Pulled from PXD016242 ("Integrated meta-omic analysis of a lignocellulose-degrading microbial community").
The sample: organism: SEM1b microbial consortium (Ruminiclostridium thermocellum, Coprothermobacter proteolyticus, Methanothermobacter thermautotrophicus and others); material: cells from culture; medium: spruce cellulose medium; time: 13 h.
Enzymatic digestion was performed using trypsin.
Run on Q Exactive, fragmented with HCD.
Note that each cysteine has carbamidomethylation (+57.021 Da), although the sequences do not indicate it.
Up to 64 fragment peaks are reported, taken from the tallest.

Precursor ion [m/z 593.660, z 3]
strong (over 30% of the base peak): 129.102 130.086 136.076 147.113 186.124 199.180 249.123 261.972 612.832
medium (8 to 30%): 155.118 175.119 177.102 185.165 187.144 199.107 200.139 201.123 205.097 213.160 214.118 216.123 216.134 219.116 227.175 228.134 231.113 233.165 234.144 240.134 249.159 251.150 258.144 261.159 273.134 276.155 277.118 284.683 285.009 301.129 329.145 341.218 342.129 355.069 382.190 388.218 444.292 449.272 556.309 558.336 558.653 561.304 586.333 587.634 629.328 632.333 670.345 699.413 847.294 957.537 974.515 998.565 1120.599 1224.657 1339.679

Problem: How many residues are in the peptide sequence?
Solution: Residues: 16.

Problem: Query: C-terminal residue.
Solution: It is lysine (K).

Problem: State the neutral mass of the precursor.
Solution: From (m/z − 1.00728) × 3 we get 1777.958 Da.

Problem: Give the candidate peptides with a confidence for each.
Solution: LLNVDPEDALLHSSKK
Assignment confidence: confident, 99%

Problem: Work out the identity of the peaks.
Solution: 129.102 (y1-H2O), 130.086 (y1-NH3), 147.113 (y1), 199.180 (a2), 216.134 (y4-H2O^2), 227.175 (b2), 329.145 (internal NVD), 341.218 (b3), 342.129 (internal DPE), 449.272 (y4), 586.333 (y5), 612.832 (y11^2), 670.345 (y12^2), 699.413 (y6), 998.565 (y9), 1224.657 (y11), 1339.679 (y12)

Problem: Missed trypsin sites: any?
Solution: Count: 1. Location: after K15.

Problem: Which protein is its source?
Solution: MazG family protein (COPRO5265_0540, B5Y801, Coprothermobacter proteolyticus), residues 308 to 323.

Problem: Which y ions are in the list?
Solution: y1, y4, y5, y6, y9, y11 and y12.

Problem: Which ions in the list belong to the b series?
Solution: b2 and b3.